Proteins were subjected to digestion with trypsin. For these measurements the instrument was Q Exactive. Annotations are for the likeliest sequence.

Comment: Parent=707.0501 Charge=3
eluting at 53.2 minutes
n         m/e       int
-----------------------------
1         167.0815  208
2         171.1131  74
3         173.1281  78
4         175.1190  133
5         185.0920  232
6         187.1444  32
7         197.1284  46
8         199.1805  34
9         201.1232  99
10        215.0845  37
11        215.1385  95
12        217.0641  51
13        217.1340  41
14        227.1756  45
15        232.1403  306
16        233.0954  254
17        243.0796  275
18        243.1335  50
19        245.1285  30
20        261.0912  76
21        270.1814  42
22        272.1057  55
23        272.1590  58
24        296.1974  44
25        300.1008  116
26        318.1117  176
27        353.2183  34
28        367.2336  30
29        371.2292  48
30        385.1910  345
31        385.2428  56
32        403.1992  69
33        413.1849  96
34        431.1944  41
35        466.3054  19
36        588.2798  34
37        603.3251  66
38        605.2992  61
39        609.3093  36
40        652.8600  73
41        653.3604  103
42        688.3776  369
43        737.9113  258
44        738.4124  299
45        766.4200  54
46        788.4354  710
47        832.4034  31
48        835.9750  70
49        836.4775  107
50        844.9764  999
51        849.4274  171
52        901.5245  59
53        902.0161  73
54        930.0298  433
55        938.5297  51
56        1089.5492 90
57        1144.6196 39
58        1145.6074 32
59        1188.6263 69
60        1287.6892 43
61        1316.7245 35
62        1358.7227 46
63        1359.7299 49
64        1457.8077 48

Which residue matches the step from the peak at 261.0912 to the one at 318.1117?
The match is glycine (G): gap 57.0205, residue mass 57.0215.

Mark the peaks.
171.11: GI internal
173.13: TV-CO internal
175.12: y1
187.14: LT-CO internal
197.13: LT-H2O internal
199.18: IL-CO internal
201.12: TV internal
215.14: LT internal
217.13: PF-CO internal
227.18: IL internal
232.14: y2
233.10: a2
243.08: b2-H2O
245.13: PF internal
261.09: b2
270.18: VAV internal
272.16: TVA internal
300.10: b3-H2O
318.11: b3
371.23: TVAV internal
385.24: GILT internal
403.20: a4
413.18: b4-H2O
431.19: b4
588.28: y5-NH3
603.33: y10(2+)
605.30: y5
652.86: y11(2+)
653.36: y11(2+) iso1
688.38: y12(2+)
737.91: y13(2+)
738.41: y13(2+) iso1
788.44: y14(2+)
832.40: y7-NH3
835.98: y15-H2O(2+)
836.48: y15-H2O(2+) iso1
844.98: y15(2+)
849.43: y7
901.52: y16(2+)
930.03: y17(2+)
1089.55: y9-NH3
1188.63: y10-NH3
1287.69: y11-NH3
1358.72: y12-NH3
1359.73: y12-NH3 iso1

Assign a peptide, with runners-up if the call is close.
EMGILTVAVVTRPFPFEGR (99%)

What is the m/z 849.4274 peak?
m/z 849.4274 is identified as y7, representing the last 7 residues (PFPFEGR), charge 1+.